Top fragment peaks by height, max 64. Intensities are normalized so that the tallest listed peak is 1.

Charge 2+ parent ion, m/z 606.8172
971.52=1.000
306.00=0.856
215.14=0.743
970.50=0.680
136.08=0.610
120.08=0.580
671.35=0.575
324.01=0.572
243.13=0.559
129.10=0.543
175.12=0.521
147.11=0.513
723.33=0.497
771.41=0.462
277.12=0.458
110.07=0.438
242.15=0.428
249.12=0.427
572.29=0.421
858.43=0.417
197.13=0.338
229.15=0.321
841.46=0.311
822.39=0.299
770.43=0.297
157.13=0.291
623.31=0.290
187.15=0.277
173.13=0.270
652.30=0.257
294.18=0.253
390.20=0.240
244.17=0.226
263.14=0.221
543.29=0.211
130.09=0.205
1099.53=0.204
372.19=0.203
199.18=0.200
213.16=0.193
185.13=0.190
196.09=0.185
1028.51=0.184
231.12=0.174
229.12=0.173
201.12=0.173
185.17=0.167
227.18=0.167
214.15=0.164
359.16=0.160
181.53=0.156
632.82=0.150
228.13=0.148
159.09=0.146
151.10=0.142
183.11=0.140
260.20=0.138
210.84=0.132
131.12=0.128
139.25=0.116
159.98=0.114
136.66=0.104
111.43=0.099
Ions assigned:
- 175.12: y1 +R
- 572.29: y4 +SFY
- 671.35: y5 +V
- 770.43: y6 +V
- 841.46: y7 +A
- 970.50: y8 +E
- 1099.53: y9 +E
- 243.13: b2 +LE
- 215.14: a2
- 120.08: immonium F
- 136.08: immonium Y
Top hit: LEEAVVSFYR (very strong, 99%)
Mods: none
Calculated mass: 1211.6186 Da
Precursor error: +1.0 ppm
Bonds covered: 7 of 9
Protein: Importin-13 (cdm, Q9VEC5)
Taxon: Drosophila melanogaster
Observed mass: 1211.620 Da
Order taken from the database: S7-Y9

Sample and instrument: The analysed material came from Drosophila melanogaster. Sample details: strain: Schneider 2 (S2) cells; material: cultured cells; medium: Sf-900II serum-free medium. The proteins were cleaved with trypsin.